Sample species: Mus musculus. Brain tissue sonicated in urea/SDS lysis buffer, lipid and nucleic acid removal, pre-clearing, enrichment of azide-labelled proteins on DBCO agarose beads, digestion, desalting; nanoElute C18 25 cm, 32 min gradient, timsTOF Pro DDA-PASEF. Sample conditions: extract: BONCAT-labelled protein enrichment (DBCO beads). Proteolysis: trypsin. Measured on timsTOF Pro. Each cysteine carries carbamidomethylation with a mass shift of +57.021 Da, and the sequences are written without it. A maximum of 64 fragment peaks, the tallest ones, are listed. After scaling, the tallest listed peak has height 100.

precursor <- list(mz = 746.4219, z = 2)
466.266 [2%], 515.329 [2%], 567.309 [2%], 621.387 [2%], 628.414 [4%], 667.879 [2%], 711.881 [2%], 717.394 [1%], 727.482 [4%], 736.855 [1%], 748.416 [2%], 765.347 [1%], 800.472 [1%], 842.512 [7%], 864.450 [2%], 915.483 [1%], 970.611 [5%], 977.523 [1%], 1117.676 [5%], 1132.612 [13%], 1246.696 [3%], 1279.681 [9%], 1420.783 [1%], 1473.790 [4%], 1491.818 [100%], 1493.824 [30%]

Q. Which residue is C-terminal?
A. R, that is, arginine.

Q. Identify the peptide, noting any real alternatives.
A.
1. ASSEFKDVLLNLR: 90%

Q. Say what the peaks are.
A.
* 515.329 = y4
* 628.414 = y5
* 727.482 = y6
* 765.347 = b7
* 842.512 = y7
* 970.611 = y8
* 1117.676 = y9
* 1246.696 = y10
* 1420.783 = y12
* 1491.818 = precursor

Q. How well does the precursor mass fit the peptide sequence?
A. Compared with the calculated m/z (746.4119), the error amounts to +13.4 ppm.

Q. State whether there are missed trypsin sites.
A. 1 (after K6).